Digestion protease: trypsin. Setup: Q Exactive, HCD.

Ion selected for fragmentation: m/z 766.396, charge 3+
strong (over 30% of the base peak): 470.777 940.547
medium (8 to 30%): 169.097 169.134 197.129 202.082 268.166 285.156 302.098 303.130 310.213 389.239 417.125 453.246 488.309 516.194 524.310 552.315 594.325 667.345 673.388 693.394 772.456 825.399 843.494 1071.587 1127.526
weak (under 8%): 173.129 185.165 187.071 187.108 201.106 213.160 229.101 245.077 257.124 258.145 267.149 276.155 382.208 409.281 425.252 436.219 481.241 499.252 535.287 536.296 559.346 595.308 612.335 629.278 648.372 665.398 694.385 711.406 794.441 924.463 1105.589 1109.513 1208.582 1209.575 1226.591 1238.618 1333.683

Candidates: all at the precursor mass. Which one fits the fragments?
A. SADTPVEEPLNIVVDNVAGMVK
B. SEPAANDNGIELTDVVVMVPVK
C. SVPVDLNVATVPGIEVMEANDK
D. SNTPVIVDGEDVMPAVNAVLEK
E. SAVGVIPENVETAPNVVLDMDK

SNTPVIVDGEDVMPAVNAVLEK, labeled D.

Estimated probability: 99%
Interpreted peaks: PA internal at 169.097, PV-28 internal at 169.134, VI-28 internal at 185.165, GE internal at 187.071, PV internal at 197.129, MP-28 internal at 201.106, b2 at 202.082, VI internal at 213.160, MP internal at 229.101, ED internal at 245.077, y2-18 at 258.145, PAV internal at 268.166, y2 at 276.155, AVN internal at 285.156, DGE internal at 302.098, b3 at 303.130, PVI internal at 310.213, PAVN internal at 382.208, y3 at 389.239, PVIV internal at 409.281, DGED internal at 417.125, PAVNA internal at 453.246, y9^2+ at 470.777, b5-18 at 481.241, y4 at 488.309, b5 at 499.252, PVIVD internal at 524.310, y10^2+ at 536.296, PAVNAV internal at 552.315, y5 at 559.346, b6-18 at 594.325, b6-17 at 595.308, b6 at 612.335, y6 at 673.388, b7-18 at 693.394, b7 at 711.406, y7 at 772.456, y8 at 843.494, y9 at 940.547, y10 at 1071.587, b11-18 at 1109.513, b11 at 1127.526, b12-18 at 1208.582, b12-17 at 1209.575, b12 at 1226.591